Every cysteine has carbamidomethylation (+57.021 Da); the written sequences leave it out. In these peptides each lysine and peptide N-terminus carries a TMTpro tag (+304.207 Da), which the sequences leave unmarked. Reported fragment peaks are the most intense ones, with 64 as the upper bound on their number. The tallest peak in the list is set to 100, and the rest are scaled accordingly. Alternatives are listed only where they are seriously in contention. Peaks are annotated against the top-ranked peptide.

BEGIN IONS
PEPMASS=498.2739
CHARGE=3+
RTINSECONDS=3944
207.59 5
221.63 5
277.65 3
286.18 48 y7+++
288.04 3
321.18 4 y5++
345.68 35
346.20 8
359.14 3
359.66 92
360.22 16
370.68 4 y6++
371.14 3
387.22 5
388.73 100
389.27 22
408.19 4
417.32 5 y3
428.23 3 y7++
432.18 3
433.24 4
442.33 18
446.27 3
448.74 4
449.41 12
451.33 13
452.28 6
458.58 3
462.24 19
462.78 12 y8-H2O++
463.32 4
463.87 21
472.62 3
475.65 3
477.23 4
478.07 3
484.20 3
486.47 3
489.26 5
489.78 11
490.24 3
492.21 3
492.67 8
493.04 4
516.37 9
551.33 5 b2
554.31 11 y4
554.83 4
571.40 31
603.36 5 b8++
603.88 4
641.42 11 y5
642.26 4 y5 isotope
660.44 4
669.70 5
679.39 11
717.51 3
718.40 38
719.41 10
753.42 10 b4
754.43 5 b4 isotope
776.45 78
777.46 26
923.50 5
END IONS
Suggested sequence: FVSDVSHELR
Conf.: probable, 90%
Runners-up: none
Mods: only the fixed ones; Formula: C60[13C]7H106N16[15N]2O20; Precursor error: -0.5 ppm; Bonds covered: 7 of 9; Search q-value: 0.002; Measured neutral mass: 1491.800 Da; Residues whose order the peaks leave open: F1-V2, L9-R10

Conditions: Source species: Streptomyces formicae. Sample details: material: whole-cell biomass; medium: SFM agar; time: 5 days growth. The digestion used trypsin. Instrument: Orbitrap Eclipse, CID. Low-resolution MS/MS; allow 0.5 m/z on fragment masses.